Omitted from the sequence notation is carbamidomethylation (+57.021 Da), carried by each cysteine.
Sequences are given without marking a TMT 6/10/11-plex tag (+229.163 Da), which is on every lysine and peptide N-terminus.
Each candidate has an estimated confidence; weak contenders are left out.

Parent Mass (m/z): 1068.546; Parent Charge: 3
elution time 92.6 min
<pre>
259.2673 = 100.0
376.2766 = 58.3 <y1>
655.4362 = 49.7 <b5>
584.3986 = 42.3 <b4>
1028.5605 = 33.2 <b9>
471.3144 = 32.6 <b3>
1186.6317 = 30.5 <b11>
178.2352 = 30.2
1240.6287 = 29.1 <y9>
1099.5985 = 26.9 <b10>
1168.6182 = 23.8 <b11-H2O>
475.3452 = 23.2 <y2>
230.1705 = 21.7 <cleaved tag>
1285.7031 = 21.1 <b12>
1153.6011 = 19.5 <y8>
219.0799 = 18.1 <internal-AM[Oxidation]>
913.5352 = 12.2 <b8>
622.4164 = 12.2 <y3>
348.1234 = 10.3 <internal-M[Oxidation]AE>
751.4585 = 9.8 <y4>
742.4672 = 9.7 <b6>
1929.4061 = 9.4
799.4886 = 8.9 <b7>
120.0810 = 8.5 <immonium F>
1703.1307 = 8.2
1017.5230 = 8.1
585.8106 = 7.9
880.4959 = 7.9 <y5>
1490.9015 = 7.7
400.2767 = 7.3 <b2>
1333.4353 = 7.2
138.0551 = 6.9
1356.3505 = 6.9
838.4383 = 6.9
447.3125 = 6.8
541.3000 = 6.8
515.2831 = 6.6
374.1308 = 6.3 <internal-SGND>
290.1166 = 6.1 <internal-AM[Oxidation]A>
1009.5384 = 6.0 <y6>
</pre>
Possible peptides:
1) GIAIASGNDASVAM[Oxidation]AEFISGSEEEFVK (0.99)
Modifications: oxidation on M14
Formula: C134[13C]8H225N31[15N]2O48S
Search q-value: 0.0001

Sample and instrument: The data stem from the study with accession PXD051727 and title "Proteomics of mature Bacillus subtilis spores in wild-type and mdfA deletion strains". The sample was obtained from Bacillus subtilis PY79. Recorded for this sample: strain: PY79; material: mature spores; extract: high pH reversed-phase peptide fraction; fraction: 3. Digestion protease: trypsin. Data were collected on Orbitrap Fusion.